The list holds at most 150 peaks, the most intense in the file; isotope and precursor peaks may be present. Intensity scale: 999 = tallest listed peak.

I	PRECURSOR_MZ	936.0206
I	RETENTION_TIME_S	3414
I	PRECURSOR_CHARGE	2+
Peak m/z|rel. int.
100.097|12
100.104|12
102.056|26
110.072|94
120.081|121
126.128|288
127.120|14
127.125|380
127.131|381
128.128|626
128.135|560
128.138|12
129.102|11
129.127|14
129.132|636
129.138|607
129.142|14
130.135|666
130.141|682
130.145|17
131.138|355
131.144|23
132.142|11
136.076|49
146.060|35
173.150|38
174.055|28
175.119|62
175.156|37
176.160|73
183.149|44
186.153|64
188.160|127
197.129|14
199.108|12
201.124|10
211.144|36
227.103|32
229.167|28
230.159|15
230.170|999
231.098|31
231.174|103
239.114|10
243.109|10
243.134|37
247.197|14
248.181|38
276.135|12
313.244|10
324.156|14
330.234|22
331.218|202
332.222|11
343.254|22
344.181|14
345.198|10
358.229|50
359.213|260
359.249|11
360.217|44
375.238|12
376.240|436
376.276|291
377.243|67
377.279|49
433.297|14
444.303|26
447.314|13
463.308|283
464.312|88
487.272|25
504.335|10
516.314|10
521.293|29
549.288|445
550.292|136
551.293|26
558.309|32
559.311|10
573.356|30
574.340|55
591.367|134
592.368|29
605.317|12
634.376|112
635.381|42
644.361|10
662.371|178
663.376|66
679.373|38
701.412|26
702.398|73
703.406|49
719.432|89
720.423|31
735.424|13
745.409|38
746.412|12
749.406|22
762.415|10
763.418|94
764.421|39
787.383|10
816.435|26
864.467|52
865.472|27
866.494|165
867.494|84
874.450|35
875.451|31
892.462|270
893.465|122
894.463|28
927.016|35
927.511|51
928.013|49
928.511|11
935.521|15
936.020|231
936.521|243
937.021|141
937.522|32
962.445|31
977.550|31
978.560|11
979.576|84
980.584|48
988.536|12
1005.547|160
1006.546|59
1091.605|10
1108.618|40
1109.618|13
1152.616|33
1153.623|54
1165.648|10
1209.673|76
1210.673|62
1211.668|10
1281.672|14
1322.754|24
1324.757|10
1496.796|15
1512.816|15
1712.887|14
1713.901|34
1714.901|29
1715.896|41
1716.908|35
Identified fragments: y1 +K(+229.16) = 376.276, y2 +S = 463.308, y3 +Q = 591.367, y4 +Q = 719.432, y5 +F = 866.494, y6 +L = 979.576, y7 +E = 1108.618, y8 +T = 1209.673, y9 +L = 1322.754, y10 +W(+3.99) = 1512.816, b1 +(+229.16)-E = 359.213, b2 +W(+3.99) = 549.288, b3 +L = 662.371, b4 +T = 763.418, b5 +E = 892.462, b6 +L = 1005.547, b7 +F = 1152.616, y1-NH3 = 359.249, y3-H2O = 573.356, y3-NH3 = 574.340, y4-H2O = 701.412, y4-NH3 = 702.398, b3-H2O = 644.361, b4-H2O = 745.409, b5-H2O = 874.450, a1 = 331.218, a2 = 521.293, a3 = 634.376, a4 = 735.424, a5 = 864.467, a6 = 977.550, prec-H2O 2+ = 927.016, prec-NH3 2+ = 927.511, prec 2+ = 936.020, int TE = 231.098, int EL = 243.134, int FQ = 276.135, int LTE = 344.181, imm(E) = 102.056, imm(F) = 120.081, intact tag = 230.170, tag reporter = 126.128, tag reporter = 127.120, tag reporter = 127.125, tag reporter = 127.131, tag reporter = 128.128, tag reporter = 128.135, tag reporter = 128.138, tag reporter = 129.127, tag reporter = 129.132, tag reporter = 129.138, tag reporter = 129.142, tag reporter = 130.135, tag reporter = 130.141, tag reporter = 130.145, tag reporter = 131.138, tag reporter = 131.144, tag reporter 13C = 132.142, intact tag 13C = 231.174, a1 13C = 332.222, b1 13C = 360.217, y1 13C = 377.279, y2 13C = 464.312, b2 13C = 550.292, b2 13C2 = 551.293, y3 13C = 592.368, a3 13C = 635.381, b3 13C = 663.376, y4-NH3 13C = 703.406, b4-H2O 13C = 746.412, b4 13C = 764.421, a5 13C = 865.472, y5 13C = 867.494, b5-H2O 13C = 875.451, b5 13C = 893.465, b5 13C2 = 894.463, prec-NH3 2+ 13C = 928.013, prec-NH3 2+ 13C2 = 928.511, prec 2+ 13C = 936.521, prec 2+ 13C2 = 937.021, prec 2+ 13C3 = 937.522, a6 13C = 978.560, y6 13C = 980.584, b6 13C = 1006.546, y7 13C = 1109.618, y8 13C = 1210.673, y8 13C2 = 1211.668
What it could be: {"(+229.16)-EW(+3.99)LTELFQQSK(+229.16)": 0.90}
Molecular formula: C80[13C]8H137N17[15N]2O25; Monoisotopic mass: 1870.0242 Da; Share of listed intensity explained: 85%; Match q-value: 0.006; Observed mass: 1870.027 Da; Order taken from the database: none

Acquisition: Taxon: Mus musculus. The enzyme used for digestion was trypsin. Instrument = Q Exactive; fragmentation = HCD.